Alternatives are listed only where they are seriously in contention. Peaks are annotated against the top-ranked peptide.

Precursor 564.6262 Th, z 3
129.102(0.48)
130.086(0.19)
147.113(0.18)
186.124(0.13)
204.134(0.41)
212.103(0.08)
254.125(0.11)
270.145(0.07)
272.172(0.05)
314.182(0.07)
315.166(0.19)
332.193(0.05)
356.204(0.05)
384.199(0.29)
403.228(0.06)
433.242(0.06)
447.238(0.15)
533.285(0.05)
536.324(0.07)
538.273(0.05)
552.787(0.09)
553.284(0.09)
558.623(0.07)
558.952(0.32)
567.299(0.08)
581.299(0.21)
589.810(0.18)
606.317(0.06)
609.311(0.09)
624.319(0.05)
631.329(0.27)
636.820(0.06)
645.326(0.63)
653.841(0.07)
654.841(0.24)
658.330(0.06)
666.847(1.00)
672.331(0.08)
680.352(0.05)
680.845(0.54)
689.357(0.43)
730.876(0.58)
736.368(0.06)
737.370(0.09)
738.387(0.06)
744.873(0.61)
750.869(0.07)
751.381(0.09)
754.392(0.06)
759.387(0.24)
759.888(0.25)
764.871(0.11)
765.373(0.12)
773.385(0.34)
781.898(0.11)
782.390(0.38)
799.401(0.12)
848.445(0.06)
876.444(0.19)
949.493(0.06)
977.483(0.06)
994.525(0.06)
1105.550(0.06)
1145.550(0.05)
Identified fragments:
* 147.113 = y1 +K
* 204.134 = y2 +G
* 332.193 = y3 +Q
* 403.228 = y4 +A
* 799.401 = y8
* 606.317 = y12++
* 654.841 = y13++ +P
* 384.199 = b3 +[+42.0106]-ANR
* 538.273 = b5 +PG
* 609.311 = b6 +A
* 737.370 = b7 +Q
* 447.238 = b8++ +R
* 552.787 = b10++ +PN
* 581.299 = b11++ +G
* 645.326 = b12++ +Q
* 680.845 = b13++ +A
* 744.873 = b14++ +Q
* 773.385 = b15++ +G
* 129.102 = y1-H2O
* 130.086 = y1-NH3
* 186.124 = y2-H2O
* 314.182 = y3-H2O
* 315.166 = y3-NH3
* 876.444 = b8-NH3
* 636.820 = b12-NH3++
* 672.331 = b13-NH3++
* 736.368 = b14-NH3++
* 764.871 = b15-NH3++
* 356.204 = a3
* 558.623 = p-H2O+++
* 558.952 = p-NH3+++
* 212.103 = int. PN
* 553.284 = b10++ 13C
* 765.373 = b15-NH3++ 13C
Hits:
1. [+42.0106]-ANRPGAQRPNGQAQGK 0.99
Modified residues: acetylation on the N-terminus
Chemical formula: C68H114N28O23
Precursor error: -2.6 ppm
Explained intensity: 58%
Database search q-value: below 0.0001
Taxon: Mytilus edulis
Measured neutral mass: 1690.857 Da

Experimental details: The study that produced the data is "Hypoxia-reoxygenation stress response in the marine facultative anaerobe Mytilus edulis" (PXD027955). The sample material stems from Mytilus edulis. Recorded for this sample: material: digestive gland mitochondria; extract: phosphoprotein enrichment; treatment: normoxic control. The protease used was trypsin. Measurements were performed with Q Exactive as the instrument.